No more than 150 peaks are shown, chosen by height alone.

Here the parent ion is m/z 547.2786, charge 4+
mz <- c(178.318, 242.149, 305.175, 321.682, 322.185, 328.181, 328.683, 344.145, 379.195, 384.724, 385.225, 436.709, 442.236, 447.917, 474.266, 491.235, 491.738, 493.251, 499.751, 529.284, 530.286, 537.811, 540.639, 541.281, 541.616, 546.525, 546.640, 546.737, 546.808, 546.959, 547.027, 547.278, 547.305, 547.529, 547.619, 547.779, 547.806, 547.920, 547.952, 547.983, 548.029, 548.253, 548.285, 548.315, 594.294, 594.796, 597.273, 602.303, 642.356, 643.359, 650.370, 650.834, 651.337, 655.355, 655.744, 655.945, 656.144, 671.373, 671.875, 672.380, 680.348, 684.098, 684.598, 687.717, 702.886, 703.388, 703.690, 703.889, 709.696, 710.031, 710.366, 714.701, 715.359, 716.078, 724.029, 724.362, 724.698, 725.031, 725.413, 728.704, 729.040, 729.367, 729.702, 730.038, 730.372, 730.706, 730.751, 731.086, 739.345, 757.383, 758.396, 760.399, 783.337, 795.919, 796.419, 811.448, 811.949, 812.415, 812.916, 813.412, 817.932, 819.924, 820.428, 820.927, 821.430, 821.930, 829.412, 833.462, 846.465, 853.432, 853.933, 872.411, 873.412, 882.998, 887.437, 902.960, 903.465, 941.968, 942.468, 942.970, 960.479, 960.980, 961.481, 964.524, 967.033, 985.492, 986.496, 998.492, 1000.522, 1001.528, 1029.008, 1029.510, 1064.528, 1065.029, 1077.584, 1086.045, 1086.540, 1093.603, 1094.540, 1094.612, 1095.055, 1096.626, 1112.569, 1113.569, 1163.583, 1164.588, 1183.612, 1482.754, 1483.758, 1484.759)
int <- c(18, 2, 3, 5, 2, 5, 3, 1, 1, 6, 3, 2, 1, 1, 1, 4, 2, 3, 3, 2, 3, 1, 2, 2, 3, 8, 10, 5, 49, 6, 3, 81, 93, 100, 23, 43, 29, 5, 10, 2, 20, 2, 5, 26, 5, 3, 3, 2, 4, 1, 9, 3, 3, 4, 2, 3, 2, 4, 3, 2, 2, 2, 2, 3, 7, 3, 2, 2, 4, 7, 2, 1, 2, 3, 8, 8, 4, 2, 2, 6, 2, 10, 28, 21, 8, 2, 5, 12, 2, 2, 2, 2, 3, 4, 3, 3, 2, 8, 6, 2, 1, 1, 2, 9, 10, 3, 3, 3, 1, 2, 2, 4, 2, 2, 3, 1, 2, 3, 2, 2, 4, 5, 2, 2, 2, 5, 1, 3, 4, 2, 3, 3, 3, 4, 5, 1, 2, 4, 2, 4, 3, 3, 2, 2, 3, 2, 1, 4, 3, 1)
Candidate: MRQPDIEIYLKDADVDHK
Certainty: near certain
Formula: C95H152N26O31S
Calculated mass: 2185.0838 Da
Precursor mass error: +0.7 ppm
Assignments:
602.303: y_10²⁺
597.273: z_5
783.337: z_7 +DA
594.294: z_10²⁺ +YLK
650.834: z_11²⁺ +I
829.412: z_14²⁺ +DIE
941.968: z_16²⁺ +QP
680.348: z_17³⁺ +R
305.175: c_2 +MR
530.286: c_4 +QP
758.396: c_6 +DI
887.437: c_7 +E
1000.522: c_8 +I
1163.583: c_9 +Y
702.886: c_11²⁺ +LK
760.399: c_12²⁺ +D
795.919: c_13²⁺ +A
853.432: c_14²⁺ +D
902.960: c_15²⁺ +V
960.479: c_16²⁺ +D
1029.008: c_17²⁺ +H
547.278: p⁴⁺
729.367: p³⁺
547.529: p⁴⁺ iso1
547.779: p⁴⁺ iso2
594.796: z_10²⁺ iso1
651.337: z_11²⁺ iso1
703.388: c_11²⁺ iso1
703.889: c_11²⁺ iso2
796.419: c_13²⁺ iso1
853.933: c_14²⁺ iso1
903.465: c_15²⁺ iso1
942.468: z_16²⁺ iso1
942.970: z_16²⁺ iso2
960.980: c_16²⁺ iso1
961.481: c_16²⁺ iso2
1001.528: c_8 iso1
1029.510: c_17²⁺ iso1
1164.588: c_9 iso1
Probably mixed in: HYQIIIDDPAEVAR (3+), giving y_4 474.266, y_6 642.356, b_5 655.355, y_7 757.383, y_8 872.411, y_9 985.492, b_8 998.492

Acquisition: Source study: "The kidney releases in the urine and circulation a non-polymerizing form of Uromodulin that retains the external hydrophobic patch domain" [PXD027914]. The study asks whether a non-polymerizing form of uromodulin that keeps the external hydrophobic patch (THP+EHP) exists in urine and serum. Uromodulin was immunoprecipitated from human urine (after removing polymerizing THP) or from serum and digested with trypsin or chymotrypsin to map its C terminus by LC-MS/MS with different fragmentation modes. Sample details: organism: Homo sapiens; method: Orbitrap Fusion Lumos, trypsin digest, EThcD. The digest was prepared with trypsin. Spectra were acquired by EThcD fragmentation.